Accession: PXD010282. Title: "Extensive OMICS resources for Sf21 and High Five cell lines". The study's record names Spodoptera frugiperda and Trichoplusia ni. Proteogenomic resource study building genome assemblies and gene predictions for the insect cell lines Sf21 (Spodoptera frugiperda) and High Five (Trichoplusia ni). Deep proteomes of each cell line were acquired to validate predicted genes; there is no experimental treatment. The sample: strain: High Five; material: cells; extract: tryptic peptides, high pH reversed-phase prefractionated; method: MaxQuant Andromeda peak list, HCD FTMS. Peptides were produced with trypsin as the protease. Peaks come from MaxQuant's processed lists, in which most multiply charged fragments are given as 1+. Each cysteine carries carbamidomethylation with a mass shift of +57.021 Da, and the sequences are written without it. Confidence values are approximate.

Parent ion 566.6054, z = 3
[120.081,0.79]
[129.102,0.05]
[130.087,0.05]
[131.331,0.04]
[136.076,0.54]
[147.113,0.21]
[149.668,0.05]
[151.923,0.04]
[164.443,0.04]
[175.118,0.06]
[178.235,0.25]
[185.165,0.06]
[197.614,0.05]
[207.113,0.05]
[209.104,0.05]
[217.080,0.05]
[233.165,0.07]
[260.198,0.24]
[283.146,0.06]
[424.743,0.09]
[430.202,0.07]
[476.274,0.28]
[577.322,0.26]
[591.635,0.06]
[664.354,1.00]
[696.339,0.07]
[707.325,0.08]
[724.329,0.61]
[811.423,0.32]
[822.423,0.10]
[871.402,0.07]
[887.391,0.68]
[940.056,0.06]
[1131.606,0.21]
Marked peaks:
147.113: y1 +K
260.198: y2 +I
476.274: y4 +SE
577.322: y5 +T
664.354: y6 +S
811.423: y7 +F
724.329: b7
887.391: b8 +Y
129.102: y1-H2O
130.087: y1-NH3
209.104: AH internal
120.081: F immonium
136.076: Y immonium
Possible peptides:
- LTAHDGEYFSTSEIK (0.99)
Mods: none | Formula: C75H112N18O27 | Share of listed intensity explained: 76% | Bond coverage: 7 of 14 | Measured neutral mass: 1696.794 Da | Residues whose order the peaks leave open: L1-E7, S12-E13